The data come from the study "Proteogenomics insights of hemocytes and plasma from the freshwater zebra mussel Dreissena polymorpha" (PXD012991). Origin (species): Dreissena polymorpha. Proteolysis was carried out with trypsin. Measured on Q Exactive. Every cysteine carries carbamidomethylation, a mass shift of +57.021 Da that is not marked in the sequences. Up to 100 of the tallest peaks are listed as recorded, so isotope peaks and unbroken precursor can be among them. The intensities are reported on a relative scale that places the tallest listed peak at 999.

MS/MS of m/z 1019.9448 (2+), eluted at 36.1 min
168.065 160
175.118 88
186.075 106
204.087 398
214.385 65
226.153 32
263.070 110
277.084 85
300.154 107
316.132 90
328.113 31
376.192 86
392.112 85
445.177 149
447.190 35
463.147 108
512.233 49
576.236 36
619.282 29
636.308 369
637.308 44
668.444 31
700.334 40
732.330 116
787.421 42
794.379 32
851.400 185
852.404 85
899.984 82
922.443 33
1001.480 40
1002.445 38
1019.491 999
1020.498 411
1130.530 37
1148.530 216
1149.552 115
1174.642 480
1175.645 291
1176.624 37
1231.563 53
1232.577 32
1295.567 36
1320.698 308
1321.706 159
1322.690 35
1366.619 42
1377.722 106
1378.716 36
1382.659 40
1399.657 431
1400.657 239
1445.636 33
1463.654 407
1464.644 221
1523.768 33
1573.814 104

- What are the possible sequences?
  IADM(ox)EPAM(ox)EPAGGTPYSNR
Assignment confidence: 0.99

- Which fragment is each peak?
  175.12 → y1
376.19 → y3
636.31 → y5
794.38 → y7
851.40 → y8
922.44 → y9
1148.53 → y11
1295.57 → y12
1366.62 → y13
1463.65 → y14
732.33 → y14^2+
300.15 → b3
447.19 → b4
576.24 → b5
619.28 → y5-NH3
1001.48 → y10-H2O
1130.53 → y11-H2O
1231.56 → y12-CH4SO
1399.66 → y14-CH4SO
1445.64 → y14-H2O
700.33 → y14-CH4SO^2+
512.23 → b5-CH4SO
316.13 → internal PAM(ox)
392.11 → internal DM(ox)E
445.18 → internal M(ox)EPA
463.15 → internal ADM(ox)E
637.31 → y5 M+1
852.40 → y8 M+1
1232.58 → y12-CH4SO M+1
1400.66 → y14-CH4SO M+1

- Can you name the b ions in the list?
  b3, b4 and b5.

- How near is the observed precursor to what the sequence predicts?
  By calculation the m/z is 1019.9459, which means an error of -1.1 ppm.

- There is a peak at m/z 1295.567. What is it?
  It is y12 at m/z 1295.567: the last 12 residues (MEPAGGTPYSNR), charge 1+.